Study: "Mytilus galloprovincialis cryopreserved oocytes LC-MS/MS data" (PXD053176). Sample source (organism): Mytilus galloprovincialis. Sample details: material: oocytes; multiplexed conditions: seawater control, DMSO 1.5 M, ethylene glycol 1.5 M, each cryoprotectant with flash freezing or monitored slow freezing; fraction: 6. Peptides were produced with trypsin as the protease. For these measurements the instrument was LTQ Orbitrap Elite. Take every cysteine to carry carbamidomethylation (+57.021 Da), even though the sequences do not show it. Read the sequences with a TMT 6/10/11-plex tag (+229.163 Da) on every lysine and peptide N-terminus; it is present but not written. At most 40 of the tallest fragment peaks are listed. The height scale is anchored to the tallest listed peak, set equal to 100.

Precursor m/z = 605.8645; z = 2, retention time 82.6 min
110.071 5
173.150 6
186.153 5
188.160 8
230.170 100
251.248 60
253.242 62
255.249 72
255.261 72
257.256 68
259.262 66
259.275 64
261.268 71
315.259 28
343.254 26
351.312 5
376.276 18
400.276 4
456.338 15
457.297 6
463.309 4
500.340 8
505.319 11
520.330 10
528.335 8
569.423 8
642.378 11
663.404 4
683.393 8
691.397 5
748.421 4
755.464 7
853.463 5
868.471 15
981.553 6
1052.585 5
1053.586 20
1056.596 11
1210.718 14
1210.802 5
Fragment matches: whole tag = 230.170, a1 = 315.259, b1 = 343.254, y1 = 376.276, b2 = 400.276, b3 = 457.297, y2 = 463.309, a4 = 500.340, y3 = 520.330, b4 = 528.335, a5 = 663.404, y4 = 683.393, b5 = 691.397, b6 = 748.421, y7 = 868.471, p = 1210.718
Candidates, best first:
1. LGGAYGSK - 0.80
2. IGGAYGSK - 0.05